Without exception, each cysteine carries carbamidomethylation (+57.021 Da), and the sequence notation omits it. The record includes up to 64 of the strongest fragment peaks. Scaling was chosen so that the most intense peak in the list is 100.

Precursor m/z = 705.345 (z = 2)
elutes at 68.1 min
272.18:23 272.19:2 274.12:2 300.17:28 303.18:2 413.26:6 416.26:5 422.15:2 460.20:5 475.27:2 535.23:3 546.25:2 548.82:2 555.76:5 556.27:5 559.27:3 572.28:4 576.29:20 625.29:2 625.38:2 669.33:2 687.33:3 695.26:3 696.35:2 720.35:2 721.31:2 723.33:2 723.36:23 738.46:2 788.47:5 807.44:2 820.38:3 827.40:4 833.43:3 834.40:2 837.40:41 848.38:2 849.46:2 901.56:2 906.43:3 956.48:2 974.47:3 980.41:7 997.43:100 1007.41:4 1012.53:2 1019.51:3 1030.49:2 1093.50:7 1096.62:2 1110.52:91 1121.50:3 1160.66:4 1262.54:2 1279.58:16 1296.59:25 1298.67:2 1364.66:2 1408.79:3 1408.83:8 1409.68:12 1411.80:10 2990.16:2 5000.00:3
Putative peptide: IWICNFCLQR
Reliability: fair, 65%
Lower-ranked matches: LWICNFCLQR (speculative, 35%)
These differ only by I and L, which have the same mass.
Neutral mass: 1408.675 Da
Labelled peaks under the best match:
416.26 → y(3)
576.29 → y(4)
723.36 → y(5)
837.40 → y(6)
997.43 → y(7)
1110.52 → y(8)
555.76 → y(8)^2
1296.59 → y(9)
300.17 → b(2)
413.26 → b(3)
687.33 → b(5)
834.40 → b(6)
559.27 → y(4)-NH3
820.38 → y(6)-NH3
980.41 → y(7)-NH3
1093.50 → y(8)-NH3
1279.58 → y(9)-NH3
272.18 → a(2)
696.35 → parent-H2O^2
1409.68 → parent
274.12 → internal IC
422.15 → internal CNF
460.20 → internal WIC
535.23 → internal ICNF
556.27 → y(8)^2 iso1

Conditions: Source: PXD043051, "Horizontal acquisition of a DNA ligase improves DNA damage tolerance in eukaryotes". The sample analysed here came from Adineta vaga. Sample conditions: material: whole animal soluble protein extract. Protease used: trypsin. The mass spectrometer used for acquisition was timsTOF Pro.